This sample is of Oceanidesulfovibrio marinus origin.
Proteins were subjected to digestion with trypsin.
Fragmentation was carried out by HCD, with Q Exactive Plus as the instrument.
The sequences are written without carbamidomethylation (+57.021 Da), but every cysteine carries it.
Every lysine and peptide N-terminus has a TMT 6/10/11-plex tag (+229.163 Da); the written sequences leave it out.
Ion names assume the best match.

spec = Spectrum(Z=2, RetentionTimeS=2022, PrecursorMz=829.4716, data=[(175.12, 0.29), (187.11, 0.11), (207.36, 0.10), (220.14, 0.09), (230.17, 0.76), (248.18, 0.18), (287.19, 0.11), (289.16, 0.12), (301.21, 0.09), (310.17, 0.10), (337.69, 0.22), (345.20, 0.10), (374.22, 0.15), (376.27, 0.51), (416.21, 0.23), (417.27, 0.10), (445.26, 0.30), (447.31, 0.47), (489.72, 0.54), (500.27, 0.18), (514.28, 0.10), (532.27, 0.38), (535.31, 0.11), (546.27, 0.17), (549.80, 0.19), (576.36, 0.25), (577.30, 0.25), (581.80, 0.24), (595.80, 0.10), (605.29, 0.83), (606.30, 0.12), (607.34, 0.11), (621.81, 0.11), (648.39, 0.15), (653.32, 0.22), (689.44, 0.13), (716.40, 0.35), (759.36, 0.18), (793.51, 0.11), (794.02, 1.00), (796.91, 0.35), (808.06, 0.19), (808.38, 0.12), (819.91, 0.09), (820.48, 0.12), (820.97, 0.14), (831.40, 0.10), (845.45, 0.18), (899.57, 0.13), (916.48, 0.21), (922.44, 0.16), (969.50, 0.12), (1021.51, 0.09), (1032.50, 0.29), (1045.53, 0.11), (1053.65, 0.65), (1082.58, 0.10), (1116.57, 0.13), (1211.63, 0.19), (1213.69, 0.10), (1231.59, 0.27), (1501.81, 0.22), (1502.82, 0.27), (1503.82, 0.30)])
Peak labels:
  230.17 whole tag
  287.19 b1
  374.22 b2
  376.27 y1
  417.27 a3
  445.26 b3
  447.31 y2
  576.36 y3
  577.30 a4
  605.29 b4
  607.34 y9^2+
  689.44 y4
  759.36 b6
  899.57 y6
  969.50 b8
  1053.65 y8
  1082.58 b9
  1211.63 b10
  1213.69 y9
Proposed peptide: GSACPGPLLEAK
Posterior probability: 0.99
Formula: C67[13C]8H126N16[15N]2O21S
Calculated mass: 1656.9275 Da
Precursor mass error: +0.7 ppm
Bonds covered: 9 of 11
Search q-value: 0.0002
Organism: Oceanidesulfovibrio marinus
Precursor neutral mass: 1656.929 Da